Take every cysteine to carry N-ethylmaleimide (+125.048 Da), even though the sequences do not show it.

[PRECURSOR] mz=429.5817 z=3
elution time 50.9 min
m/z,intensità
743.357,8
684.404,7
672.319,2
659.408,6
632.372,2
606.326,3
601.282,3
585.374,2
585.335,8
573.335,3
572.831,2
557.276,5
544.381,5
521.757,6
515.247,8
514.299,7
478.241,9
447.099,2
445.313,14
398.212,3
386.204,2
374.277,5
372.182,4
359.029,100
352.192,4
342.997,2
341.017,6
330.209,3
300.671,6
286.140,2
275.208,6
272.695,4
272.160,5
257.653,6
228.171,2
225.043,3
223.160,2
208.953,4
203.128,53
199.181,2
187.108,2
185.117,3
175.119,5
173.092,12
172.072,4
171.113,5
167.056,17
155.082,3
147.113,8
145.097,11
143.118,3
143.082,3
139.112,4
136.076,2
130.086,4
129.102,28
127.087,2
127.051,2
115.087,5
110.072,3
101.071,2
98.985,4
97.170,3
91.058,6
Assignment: AAKDQ(+0.98)IDVAVKK
Reliability: very strong, 98%
Also possible: nothing close
Mods: deamidation on Q5
Formula: C56H99N15O19
Monoisotopic mass: 1285.7242 Da
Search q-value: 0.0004
Measured neutral mass: 1285.723 Da
Ion assignments: 147.113 [y(1)], 275.208 [y(2)], 374.277 [y(3)], 445.313 [y(4)], 223.160 [y(4)^2], 544.381 [y(5)], 272.695 [y(5)^2], 659.408 [y(6)], 330.209 [y(6)^2], 572.831 [y(10)^2], 143.082 [b(2)], 386.204 [b(4)], 515.247 [b(5)], 743.357 [b(7)], 372.182 [b(7)^2], 129.102 [y(1)-H2O], 130.086 [y(1)-NH3], 127.087 [b(3)-H2O^2], 115.087 [a(2)]

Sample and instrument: Sample organism: Drosophila melanogaster. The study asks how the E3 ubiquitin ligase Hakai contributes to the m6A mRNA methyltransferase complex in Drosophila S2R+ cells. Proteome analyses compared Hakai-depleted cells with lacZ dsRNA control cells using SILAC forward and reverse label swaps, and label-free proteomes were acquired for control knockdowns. Experimental condition: strain: S2R+; material: cells; genotype: control knockdown (lacZ dsRNA). Proteolytic enzyme: trypsin. Acquisition: HCD on Q Exactive Plus.